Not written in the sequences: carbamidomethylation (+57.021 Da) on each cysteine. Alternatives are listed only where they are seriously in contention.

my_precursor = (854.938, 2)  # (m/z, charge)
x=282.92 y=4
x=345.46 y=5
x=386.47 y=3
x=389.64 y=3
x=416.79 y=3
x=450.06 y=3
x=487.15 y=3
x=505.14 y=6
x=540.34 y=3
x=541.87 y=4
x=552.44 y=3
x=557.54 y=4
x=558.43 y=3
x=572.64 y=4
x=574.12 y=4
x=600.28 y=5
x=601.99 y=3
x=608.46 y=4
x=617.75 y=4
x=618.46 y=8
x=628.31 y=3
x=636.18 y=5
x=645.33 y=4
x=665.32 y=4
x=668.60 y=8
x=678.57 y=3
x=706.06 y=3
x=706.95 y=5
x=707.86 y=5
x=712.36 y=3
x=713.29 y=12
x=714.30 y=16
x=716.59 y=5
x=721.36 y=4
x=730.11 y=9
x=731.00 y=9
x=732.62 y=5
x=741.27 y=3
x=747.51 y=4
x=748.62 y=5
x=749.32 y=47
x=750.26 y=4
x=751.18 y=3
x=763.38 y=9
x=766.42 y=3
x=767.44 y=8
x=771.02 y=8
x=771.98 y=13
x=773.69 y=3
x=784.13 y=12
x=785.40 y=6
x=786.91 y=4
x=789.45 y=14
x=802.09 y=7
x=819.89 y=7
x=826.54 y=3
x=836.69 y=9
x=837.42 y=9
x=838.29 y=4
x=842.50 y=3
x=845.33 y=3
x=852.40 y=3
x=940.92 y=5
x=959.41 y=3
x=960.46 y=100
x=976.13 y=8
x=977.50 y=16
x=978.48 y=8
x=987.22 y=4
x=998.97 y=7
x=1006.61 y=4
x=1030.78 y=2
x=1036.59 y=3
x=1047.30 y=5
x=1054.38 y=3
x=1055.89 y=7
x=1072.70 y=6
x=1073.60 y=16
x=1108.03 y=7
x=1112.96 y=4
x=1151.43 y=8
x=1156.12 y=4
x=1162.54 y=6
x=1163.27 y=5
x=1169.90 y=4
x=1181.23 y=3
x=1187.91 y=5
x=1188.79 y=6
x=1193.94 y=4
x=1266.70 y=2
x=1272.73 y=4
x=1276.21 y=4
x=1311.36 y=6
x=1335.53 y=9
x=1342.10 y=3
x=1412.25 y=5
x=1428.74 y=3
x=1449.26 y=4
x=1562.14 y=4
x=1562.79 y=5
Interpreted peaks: 645.33 (y6), 960.46 (y9 +PMS), 1073.60 (y10 +I), 1335.53 (y12 +FD), 668.60 (y12++), 789.45 (y14++ +LE), 636.18 (b5), 749.32 (b6 +I), 977.50 (b8 +PM), 1151.43 (b10 +SS), 1562.79 (b14), 540.34 (y5-H2O), 628.31 (y6-NH3), 714.30 (y7-H2O), 959.41 (b8-H2O), 721.36 (a6), 750.26 (b6 iso1), 978.48 (b8 iso1)
First choice: MLEFDIPMSSVAQIK
Confidence in the match: near certain, 99%
Mods: none
Elemental formula: C76H125N17O23S2
Theoretical neutral mass: 1707.8576 Da
Matched intensity: 40%
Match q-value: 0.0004
Taxon: Anaerotignum neopropionicum
Precursor neutral mass: 1707.861 Da

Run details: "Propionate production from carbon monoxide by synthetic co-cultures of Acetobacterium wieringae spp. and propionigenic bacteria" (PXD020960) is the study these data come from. Species listed for the study: Acetobacterium wieringae and Anaerotignum neopropionicum DSM 3847. Recorded for this sample: strain: Acetobacterium wieringae strain JM + Anaerotignum neopropionicum DSM 3847; material: cell pellet; treatment: carbon monoxide with 20 mM acetate; medium: basal medium with 1 mM formate, 0.1 g/L yeast extract, 20 mM acetate, CO/N2/CO2 (50:30:20) headspace; time: day 15; extract: SDS lysate, in-gel trypsin digest; fraction: gel slice 2. Proteins were cut into peptides with trypsin. Data were collected with CID fragmentation on LTQ Orbitrap. Fragments were measured at unit resolution, so match them within 0.5 m/z.